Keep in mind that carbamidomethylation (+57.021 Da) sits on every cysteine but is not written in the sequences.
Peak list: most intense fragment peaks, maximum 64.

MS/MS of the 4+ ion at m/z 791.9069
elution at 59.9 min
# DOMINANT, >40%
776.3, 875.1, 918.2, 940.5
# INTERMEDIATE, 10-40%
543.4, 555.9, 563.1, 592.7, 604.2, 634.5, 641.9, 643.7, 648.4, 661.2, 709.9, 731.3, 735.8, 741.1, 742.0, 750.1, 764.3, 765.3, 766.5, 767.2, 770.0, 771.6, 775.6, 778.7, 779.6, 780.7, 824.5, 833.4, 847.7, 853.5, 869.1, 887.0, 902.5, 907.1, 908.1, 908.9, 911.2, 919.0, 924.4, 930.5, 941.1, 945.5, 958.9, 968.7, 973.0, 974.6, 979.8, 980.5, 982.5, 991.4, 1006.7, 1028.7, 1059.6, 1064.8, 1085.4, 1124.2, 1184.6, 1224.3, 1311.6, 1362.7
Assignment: LLSKTPELNLDQFHDKTPYTIM(+15.99)FGPDK (very high, 99%)
PTMs: oxidation on M22
Elemental formula: C144H222N34O44S
Calculated monoisotopic mass: 3163.5900 Da
Mass error: +2.7 ppm
Explained intensity: 14%
Precursor neutral mass: 3163.598 Da
Marked peaks:
- 563.1: y5
- 592.7: y10++
- 709.9: y6
- 750.1: b13++
- 833.4: y14++
- 907.1: y15++ or y8-NH3
- 924.4: y8
- 940.5: b16++
- 1311.6: y22++

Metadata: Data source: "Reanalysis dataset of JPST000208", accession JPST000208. The sample material stems from Homo sapiens. The sample: material: cultured cells; health: colorectal cancer; mixed cell lines: SW480 (non-metastatic) and SW620 (metastatic). Digestion protease: trypsin. The spectra were recorded on LTQ Orbitrap Velos. Expect fragment mass errors of up to 0.5 m/z.